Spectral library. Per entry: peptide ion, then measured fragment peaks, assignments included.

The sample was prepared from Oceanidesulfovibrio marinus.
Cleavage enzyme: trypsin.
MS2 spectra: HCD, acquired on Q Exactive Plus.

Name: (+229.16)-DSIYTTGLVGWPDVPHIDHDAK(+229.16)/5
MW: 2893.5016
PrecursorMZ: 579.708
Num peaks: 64
110.071 23 imm. H
120.081 15
132.081 17
136.075 54 imm. Y
143.118 9
157.097 22 int. VG
159.091 73 imm. W
185.092 13 int. PD-CO
185.165 8
187.086 15
213.087 38 int. PD
214.118 8
216.113 23 int. GW-CO
230.170 9 whole tag
235.119 19 int. PH
244.107 27 int. GW
248.180 16
272.160 8 int. TGL
287.098 10
301.140 21
312.154 14 int. PDV
355.069 11
356.069 13
357.066 19
368.156 15
376.275 20 y1
386.166 23
387.878 10 y8³⁺
432.228 14 b2
437.727 24
446.733 9
447.312 31 y2
466.239 13
470.759 8
475.244 24
485.234 11
488.281 9
491.594 53 y11³⁺
504.976 9
517.317 8 a3
532.787 17 y7²⁺
545.312 56 b3
548.359 9
562.339 12 y3
563.595 28
563.846 35
572.310 8 y8-H2O²⁺
575.313 44
581.313 100 y8²⁺
630.847 27 y9²⁺
631.894 14
674.382 50
688.361 16 y10²⁺
688.431 17
699.398 12 y4
708.375 34 b4
736.887 90 y11²⁺
773.450 16
791.411 11 b5-H2O
809.422 10 b5
814.424 16 y5
967.491 28 b7
1002.521 13
1059.540 23
Certainty: 99%

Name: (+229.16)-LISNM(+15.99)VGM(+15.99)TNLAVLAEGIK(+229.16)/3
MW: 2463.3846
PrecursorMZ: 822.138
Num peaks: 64
120.081 11
136.075 23
159.091 7
166.086 6
169.097 5
169.134 5
175.119 5
185.128 7 int. LA
205.063 6 int. GM(+15.99)
216.097 6 int. TN
220.747 6
228.134 5 int. NL
230.170 25 whole tag
248.180 5
299.170 6 int. NLA
300.134 5
312.154 21
315.258 8 a1
343.253 28 b1
376.275 94 y1
383.190 5
402.726 7
411.223 8
447.312 10
456.337 10 b2
473.328 5
480.772 15
489.359 35 y2
536.251 5
546.380 72 y3
554.290 18
576.354 9
595.808 7
604.813 6
616.350 6
630.325 5
638.833 6
647.391 9
651.883 7
652.829 18
657.413 12 b4
661.835 6
662.337 7
675.423 38 y4
686.379 16
709.372 11
709.869 11
718.377 100
744.891 7
745.386 12
746.459 48 y5
753.895 13
786.455 20
804.446 16 b5
859.543 36 y6
903.515 24 b6
914.510 10
942.542 5
958.611 14 y7
960.534 10 b7
1029.650 10 y8
1107.573 7 b8
1156.651 6
1302.762 15
Certainty: 99%

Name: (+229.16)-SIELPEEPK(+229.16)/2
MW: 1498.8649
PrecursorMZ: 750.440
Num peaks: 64
101.071 7
104.053 4
110.072 7
120.081 5
136.076 30
169.097 6
173.149 6
175.119 11
175.156 4
176.159 7
187.604 5
230.170 69 whole tag
248.180 23
251.103 5
272.171 19
289.207 5 a1
317.202 29 b1
376.275 32 y1
402.290 9 a2
430.286 20 b2
433.297 7
471.312 5
473.328 100 y2
477.322 5
531.333 6 a3
548.297 16
559.328 74 b3
562.295 7
584.359 7 y3-H2O
587.339 5
590.406 6
602.372 15 y3
642.266 12
644.417 9 a4
672.415 74 b4
677.050 4
685.387 5
709.380 10
709.715 10
710.049 8
717.943 25
733.060 12
733.394 11
733.728 5
741.436 15 prec-H2O²⁺
756.739 6
757.071 8
757.406 5
799.417 5
799.758 5
805.332 5
828.466 81 y5
876.368 4
888.455 4
898.511 11 b6
941.557 18 y6
999.557 5 a7
1027.550 33 b7
1070.593 11 y7
1183.681 5 y8
1270.708 7
1341.747 14
1342.753 17
1345.759 11
Certainty: 99%